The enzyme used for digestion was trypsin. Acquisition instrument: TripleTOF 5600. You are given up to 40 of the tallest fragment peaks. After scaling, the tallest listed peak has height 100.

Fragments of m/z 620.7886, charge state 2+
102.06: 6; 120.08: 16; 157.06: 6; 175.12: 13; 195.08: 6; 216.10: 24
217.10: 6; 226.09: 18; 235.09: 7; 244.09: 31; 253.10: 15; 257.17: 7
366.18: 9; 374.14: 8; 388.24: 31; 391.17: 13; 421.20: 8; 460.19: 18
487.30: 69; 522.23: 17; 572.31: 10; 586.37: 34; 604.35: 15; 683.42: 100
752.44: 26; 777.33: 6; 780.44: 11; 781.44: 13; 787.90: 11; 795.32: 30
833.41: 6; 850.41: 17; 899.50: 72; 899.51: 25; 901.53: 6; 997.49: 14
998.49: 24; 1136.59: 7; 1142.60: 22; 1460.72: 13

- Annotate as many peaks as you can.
  388.24 y3, 487.30 y4, 586.37 y5, 683.42 y6, 850.41 y7, 997.49 y8, 244.09 b2, 391.17 b3, 752.44 y7-H3PO4, 833.41 y7-NH3, 899.51 y8-H3PO4, 374.14 b3-NH3, 460.19 b4-H3PO4, 120.08 immonium F

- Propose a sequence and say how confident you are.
  1) NEFS(ph)PVVNVR, 99%